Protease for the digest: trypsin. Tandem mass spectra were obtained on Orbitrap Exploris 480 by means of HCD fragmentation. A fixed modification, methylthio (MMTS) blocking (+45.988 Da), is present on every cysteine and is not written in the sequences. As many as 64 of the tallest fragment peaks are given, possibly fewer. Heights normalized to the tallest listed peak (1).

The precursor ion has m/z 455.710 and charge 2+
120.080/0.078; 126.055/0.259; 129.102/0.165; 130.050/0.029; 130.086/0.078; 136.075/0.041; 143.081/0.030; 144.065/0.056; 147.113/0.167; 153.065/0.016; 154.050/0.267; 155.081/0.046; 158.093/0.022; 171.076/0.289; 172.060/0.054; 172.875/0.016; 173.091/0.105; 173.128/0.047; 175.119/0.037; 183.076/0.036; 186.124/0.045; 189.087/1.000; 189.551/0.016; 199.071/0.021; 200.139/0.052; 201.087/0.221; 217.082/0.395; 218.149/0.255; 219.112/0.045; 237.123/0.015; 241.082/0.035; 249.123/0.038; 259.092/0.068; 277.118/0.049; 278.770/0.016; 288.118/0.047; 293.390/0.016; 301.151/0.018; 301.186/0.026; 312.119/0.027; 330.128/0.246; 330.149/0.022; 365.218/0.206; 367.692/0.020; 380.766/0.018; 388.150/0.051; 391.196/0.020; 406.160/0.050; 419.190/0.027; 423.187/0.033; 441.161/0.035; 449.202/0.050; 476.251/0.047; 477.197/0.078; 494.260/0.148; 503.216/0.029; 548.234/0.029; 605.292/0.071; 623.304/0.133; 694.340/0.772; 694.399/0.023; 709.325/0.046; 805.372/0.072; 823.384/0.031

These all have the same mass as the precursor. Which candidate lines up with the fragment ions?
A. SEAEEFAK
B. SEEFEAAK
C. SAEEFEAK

A, which is SEAEEFAK. The b and y ions that match come to 9 for A, 5 for B and 6 for C.

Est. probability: 0.99
Matched peaks: 120.080: F immonium; 129.102: y(1)-H2O; 130.086: y(1)-NH3; 147.113: y(1); 173.091: EA-CO internal; 183.076: EA-H2O internal; 189.087: a(2); 199.071: b(2)-H2O; 200.139: y(2)-H2O; 201.087: EA internal; 217.082: b(2); 218.149: y(2); 219.112: FA internal; 241.082: EE-H2O internal; 249.123: EF-CO internal; 259.092: EE internal; 277.118: EF internal; 288.118: b(3); 312.119: EAE-H2O internal; 330.128: EAE internal; 365.218: y(3); 388.150: EEF-H2O internal; 406.160: EEF internal; 476.251: y(4)-H2O; 477.197: AEEF internal; 494.260: y(4); 605.292: y(5)-H2O; 623.304: y(5); 694.340: y(6); 805.372: y(7)-H2O; 823.384: y(7)